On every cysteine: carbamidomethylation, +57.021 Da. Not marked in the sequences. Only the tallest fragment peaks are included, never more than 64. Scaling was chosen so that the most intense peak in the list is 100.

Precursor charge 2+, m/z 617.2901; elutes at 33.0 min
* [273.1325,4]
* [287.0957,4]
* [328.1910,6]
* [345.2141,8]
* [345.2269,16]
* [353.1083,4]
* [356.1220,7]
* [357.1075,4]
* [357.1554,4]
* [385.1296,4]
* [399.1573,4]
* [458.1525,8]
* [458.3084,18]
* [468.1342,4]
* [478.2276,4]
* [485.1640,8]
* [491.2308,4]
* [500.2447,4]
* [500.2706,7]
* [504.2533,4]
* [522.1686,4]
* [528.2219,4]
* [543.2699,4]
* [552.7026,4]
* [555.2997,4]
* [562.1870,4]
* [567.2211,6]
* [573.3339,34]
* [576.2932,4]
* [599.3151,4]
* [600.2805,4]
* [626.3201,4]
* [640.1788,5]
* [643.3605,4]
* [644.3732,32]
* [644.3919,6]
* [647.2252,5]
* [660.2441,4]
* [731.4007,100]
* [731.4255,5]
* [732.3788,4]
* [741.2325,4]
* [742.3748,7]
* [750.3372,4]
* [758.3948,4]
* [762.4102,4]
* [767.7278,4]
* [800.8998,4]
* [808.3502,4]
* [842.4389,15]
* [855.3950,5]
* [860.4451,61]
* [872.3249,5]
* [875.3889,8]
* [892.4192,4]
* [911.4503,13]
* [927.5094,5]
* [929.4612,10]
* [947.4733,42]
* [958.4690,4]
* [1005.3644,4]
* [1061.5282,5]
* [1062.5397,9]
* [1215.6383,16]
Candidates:
1. DGNSESADLLGR	99%
Formula: C48H80N16O22
Theoretical neutral mass: 1232.5633 Da
Bond coverage: 8 of 11
Measured neutral mass: 1232.566 Da
Fragment assignments:
ion	m/z
b3	287.0957
y3	345.2269
b4-H2O	356.1220
b4-NH3	357.1075
y4	458.3084
b5-H2O	485.1640
y5	573.3339
y6	644.3732
y7	731.4007
y8-H2O	842.4389
y8	860.4451
b9-NH3	872.3249
y9-H2O	929.4612
y9	947.4733
y10	1061.5282

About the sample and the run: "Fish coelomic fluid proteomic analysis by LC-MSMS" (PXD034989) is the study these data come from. Peptides were produced with trypsin as the protease. Spectra from timsTOF Pro.